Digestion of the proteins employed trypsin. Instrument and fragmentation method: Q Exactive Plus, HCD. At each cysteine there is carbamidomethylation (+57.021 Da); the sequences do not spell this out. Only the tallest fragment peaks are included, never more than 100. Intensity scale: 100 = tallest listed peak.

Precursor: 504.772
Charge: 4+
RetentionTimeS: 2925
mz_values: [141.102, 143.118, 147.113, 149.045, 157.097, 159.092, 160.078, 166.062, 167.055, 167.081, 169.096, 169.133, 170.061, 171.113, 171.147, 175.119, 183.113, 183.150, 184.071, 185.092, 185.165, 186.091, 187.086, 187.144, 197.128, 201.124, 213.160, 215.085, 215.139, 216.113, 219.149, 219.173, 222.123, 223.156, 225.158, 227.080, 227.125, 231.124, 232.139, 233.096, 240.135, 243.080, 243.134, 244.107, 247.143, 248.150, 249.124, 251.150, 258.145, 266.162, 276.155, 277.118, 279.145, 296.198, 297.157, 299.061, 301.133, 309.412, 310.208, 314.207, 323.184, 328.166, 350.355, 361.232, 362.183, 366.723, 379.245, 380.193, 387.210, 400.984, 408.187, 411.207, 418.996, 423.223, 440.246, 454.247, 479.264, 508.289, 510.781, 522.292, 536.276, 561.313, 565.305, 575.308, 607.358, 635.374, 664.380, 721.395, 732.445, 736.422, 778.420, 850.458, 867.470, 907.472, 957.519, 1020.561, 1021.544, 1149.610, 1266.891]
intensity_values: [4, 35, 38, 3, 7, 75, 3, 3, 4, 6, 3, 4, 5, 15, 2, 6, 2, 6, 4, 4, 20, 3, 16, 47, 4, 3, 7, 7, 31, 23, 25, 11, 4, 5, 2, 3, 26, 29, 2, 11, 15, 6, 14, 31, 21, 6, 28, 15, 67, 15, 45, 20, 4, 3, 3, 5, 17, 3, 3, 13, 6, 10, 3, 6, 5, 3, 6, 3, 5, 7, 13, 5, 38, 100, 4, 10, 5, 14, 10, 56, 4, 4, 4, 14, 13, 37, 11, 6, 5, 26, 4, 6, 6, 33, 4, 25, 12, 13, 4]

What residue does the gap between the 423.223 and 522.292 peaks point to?
The gap is 99.069, which matches valine (V), residue mass 99.068.

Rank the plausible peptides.
#1 KHLEVGWGLEMTLVFEK: 99%

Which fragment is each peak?
mz,ion
423.223,y3
159.092,imm W
258.145,y2-H2O
522.292,y4
187.144,int(TL-CO)
276.155,y2
147.113,y1
635.374,y5
143.118,int(GL-CO)
907.472,b8
215.139,int(TL)
244.107,int(GW)
249.124,int(FE-CO)
736.422,y6
219.149,int(VF-CO)
1020.561,b9
216.113,int(GW-CO)
247.143,int(VF)
185.165,int(LV-CO)
277.118,int(FE)
251.150,int(HL)
171.113,int(GL)
266.162,b2
243.134,int(LE)
508.289,b4
575.308,b10++
607.358,b5
1149.610,b10
314.207,int(TLV)
233.096,int(MT)
664.380,b6
454.247,b8++
510.781,b9++
215.085,int(MT-H2O)
157.097,int(VG)
213.160,int(LV)
867.470,y7
361.232,b3-H2O
379.245,b3
850.458,b7
248.150,b2-H2O
223.156,int(HL-CO)
479.264,int(HLEV)
362.183,int(HLE-H2O)
197.128,int(TL-H2O)
296.198,int(TLV-H2O)
380.193,int(HLE)

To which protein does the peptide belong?
Copper chaperone PCu(A)C (LMG27198_18910, A0A9W6GU33, Methylocystis echinoides), residues 121 to 137 (other genes whose proteins hold it: 2).

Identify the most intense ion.
mz=423.223; ion=y3; description=the last 3 residues (FEK), charge 1+

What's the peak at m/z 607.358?
Assignment for m/z 607.358: b5, i.e. the first 5 residues (KHLEV), charge 1+.

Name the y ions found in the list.
y1, y2, y3, y4, y5, y6 and y7.